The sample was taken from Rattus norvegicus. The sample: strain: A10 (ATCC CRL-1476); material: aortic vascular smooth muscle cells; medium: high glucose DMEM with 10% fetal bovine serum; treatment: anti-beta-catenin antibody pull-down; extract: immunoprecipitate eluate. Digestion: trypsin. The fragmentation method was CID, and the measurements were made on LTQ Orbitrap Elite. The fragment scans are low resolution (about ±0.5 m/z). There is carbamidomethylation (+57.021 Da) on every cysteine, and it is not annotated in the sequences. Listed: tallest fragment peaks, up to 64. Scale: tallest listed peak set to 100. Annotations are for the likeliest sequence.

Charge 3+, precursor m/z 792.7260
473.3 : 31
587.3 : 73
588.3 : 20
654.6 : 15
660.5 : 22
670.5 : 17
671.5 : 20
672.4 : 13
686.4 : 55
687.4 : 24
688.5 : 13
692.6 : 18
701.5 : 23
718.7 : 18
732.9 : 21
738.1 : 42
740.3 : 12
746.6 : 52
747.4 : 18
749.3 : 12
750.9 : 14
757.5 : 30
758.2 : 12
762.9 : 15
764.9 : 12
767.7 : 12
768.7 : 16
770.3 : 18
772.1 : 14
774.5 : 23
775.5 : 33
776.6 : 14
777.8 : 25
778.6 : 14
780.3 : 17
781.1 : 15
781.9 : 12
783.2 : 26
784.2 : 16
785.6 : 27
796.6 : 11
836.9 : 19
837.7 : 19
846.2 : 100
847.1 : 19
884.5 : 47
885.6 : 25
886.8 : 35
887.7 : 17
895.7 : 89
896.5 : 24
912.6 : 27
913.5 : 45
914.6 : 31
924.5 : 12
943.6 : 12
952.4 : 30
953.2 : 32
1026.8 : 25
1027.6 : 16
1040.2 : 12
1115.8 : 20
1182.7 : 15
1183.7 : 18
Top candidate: unassigned